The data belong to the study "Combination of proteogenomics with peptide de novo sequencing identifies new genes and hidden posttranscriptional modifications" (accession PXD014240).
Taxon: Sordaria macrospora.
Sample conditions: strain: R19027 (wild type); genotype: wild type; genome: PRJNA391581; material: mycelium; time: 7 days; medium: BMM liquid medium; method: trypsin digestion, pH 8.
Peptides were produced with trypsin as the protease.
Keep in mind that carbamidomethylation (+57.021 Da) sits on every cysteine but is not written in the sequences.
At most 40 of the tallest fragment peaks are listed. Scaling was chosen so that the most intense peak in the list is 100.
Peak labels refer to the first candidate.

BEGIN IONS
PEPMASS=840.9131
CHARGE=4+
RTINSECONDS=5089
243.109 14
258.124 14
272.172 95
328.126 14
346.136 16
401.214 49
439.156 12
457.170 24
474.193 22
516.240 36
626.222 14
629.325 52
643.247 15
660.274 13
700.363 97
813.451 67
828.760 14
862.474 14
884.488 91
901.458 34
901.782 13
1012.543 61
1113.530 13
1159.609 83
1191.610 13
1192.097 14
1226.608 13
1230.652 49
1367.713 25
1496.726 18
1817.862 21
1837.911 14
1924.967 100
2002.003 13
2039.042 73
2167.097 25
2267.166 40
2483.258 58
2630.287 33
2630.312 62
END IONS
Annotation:
700.363: y6
272.172: y2
884.488: y8
1159.609: y10
2039.042: y18
813.451: y7
2630.312: y23
1012.543: y9
2483.258: y22
629.325: y5
401.214: y3
1230.652: y11
516.240: y4
1367.713: y12
2167.097: y19
457.170: b5-NH3
474.193: b5
346.136: b4
643.247: b6-NH3
328.126: b4-H2O
243.109: int(NQ)
258.124: int(WA)
660.274: b6
1191.610: y21++
Proposed peptides:
1) GSSNQWAFTNTQISDKVEHAFQALALDEPR (very high)
Modified residues: none | Error: +1.8 ppm | Intensity explained: 74% | Bonds covered: 19 of 29 | Source protein: T6SS Phospholipase effector Tle1-like catalytic domain-containing protein (SMACR_02051, A0A8S8ZWN8) | Taxon: Sordaria macrospora | Order taken from the database: G1-N4, N10-T11, I13-E18, P29-R30